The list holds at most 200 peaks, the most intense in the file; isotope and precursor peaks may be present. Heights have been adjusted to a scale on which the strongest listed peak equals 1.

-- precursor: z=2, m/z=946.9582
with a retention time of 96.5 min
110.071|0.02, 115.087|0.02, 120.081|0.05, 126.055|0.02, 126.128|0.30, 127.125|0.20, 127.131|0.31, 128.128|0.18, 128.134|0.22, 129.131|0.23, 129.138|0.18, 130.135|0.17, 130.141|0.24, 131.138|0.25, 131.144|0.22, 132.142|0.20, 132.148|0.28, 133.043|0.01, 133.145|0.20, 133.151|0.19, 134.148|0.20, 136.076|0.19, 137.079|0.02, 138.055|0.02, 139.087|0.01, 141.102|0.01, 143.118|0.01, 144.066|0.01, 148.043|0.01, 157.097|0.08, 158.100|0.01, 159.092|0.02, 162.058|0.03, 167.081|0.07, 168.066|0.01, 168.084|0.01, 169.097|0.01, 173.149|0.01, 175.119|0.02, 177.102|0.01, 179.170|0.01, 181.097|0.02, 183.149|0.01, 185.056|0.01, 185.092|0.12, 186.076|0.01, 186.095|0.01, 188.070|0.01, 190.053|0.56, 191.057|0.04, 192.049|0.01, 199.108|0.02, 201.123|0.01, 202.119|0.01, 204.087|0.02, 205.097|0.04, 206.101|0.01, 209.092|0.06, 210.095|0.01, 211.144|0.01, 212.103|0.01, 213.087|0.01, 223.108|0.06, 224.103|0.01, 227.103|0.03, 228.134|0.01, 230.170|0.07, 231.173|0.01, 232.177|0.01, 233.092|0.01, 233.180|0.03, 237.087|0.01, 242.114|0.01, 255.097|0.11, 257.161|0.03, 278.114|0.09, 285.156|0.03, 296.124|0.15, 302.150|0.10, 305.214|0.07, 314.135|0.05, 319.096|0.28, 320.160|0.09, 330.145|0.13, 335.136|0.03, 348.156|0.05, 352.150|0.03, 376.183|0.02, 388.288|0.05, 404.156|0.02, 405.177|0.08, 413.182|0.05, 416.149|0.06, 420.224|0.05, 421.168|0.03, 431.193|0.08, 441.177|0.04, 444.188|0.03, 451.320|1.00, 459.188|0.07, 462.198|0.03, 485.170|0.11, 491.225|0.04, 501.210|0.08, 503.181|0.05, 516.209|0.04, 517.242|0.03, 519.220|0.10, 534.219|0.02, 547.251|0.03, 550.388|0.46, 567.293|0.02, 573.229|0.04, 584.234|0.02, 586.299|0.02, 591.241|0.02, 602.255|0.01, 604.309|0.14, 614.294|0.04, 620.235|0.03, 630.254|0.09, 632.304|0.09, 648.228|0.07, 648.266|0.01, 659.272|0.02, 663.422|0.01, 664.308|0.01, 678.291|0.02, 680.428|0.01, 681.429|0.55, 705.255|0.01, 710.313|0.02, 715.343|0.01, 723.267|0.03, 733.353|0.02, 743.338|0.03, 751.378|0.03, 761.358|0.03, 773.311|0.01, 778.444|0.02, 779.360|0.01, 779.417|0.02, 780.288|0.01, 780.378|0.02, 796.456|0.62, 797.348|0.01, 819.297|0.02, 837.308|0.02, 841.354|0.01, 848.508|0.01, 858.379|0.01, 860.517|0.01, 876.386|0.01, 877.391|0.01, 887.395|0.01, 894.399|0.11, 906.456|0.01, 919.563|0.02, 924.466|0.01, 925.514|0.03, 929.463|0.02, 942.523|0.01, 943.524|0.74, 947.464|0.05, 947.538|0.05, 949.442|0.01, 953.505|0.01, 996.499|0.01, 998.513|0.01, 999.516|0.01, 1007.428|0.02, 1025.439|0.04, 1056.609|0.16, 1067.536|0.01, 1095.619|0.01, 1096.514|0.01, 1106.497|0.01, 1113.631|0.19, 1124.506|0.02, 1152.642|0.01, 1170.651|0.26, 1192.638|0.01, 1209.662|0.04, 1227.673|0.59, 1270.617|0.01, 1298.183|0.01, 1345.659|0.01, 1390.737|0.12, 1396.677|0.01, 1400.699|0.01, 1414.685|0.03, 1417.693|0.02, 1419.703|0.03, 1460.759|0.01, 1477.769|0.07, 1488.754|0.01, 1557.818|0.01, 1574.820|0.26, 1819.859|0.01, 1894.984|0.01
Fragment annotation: y1 +K[+304.2071] (451.320), y2 +V (550.388), y3 +M (681.429), y4 +D (796.456), y5 +F (943.524), y6 +L (1056.609), y7 +G (1113.631), y8 +G (1170.651), y9 +G (1227.673), y10 +Y (1390.737), y11 +S (1477.769), y12 +P (1574.820), b1 +[+42.0106]-M[+15.9949] (190.053), b2 +E (319.096), b3 +P (416.149), b4 +S (503.181), b6 +YG (723.267), b7 +G (780.288), b8 +G (837.308), y3-H2O (663.422), y4-H2O (778.444), y5-H2O (925.514), y7-H2O (1095.619), y8-H2O (1152.642), y9-H2O (1209.662), b2-CH4SO (255.097), b3-CH4SO (352.150), b4-H2O (485.170), b5-H2O (648.228), b6-CH4SO (659.272), b6-H2O (705.255), b8-CH4SO (773.311), b8-H2O (819.297), a1 (162.058), internal PS-CO (157.097), internal PS-H2O (167.081), internal PS (185.092), internal EP-CO (199.108), internal EP-H2O (209.092), internal EP (227.103), internal GGL (228.134), internal YGG (278.114), internal GGGL (285.156), internal EPS-H2O (296.124), internal EPS (314.135), internal PSY-H2O (330.145), internal YGGG (335.136), internal PSY (348.156), internal PSYG (405.177), internal PSYGG (462.198), internal PSYGGG (519.220), imm(F) (120.081), imm(Y) (136.076), whole tag (305.214), tag reporter (126.128), tag reporter (127.125), tag reporter (127.131), tag reporter (128.128), tag reporter (128.134), tag reporter (129.131), tag reporter (129.138), tag reporter (130.135), tag reporter (130.141), tag reporter (131.138), tag reporter (131.144), tag reporter (132.142), tag reporter (132.148), tag reporter (133.145), tag reporter (133.151), tag reporter (134.148), imm(Y) isotope (137.079), internal PS-CO isotope (158.100), internal PS-H2O isotope (168.084), internal PS isotope (186.095), b1 isotope (191.057), internal EP-H2O isotope (210.095)
Call: [+42.0106]-M[+15.9949]EPSYGGGLFDMVK[+304.2071]
Est. probability: 99%
Calculated monoisotopic mass: 1891.9021 Da
Backbone bonds with an ion: 13 of 13
Source protein: Auxilin (Dnajc6, A0A8I6AMT9)
Protein positions: 69-82
Protein's organism: Rattus norvegicus
Order not fixed by the main ion series: none

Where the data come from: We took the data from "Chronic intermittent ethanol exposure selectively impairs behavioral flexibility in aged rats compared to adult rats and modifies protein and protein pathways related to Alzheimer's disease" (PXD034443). Sampled organism(s): Rattus norvegicus. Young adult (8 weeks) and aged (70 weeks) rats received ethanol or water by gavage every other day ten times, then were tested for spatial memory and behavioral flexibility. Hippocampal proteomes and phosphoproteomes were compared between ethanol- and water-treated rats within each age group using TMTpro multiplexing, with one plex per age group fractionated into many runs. Experimental condition: material: hippocampus; time: young adult (8 weeks old at start); tmt mix: ethanol gavage and water gavage rats; fraction: 23. The enzyme used for digestion was trypsin. For these measurements the instrument was Q Exactive HF.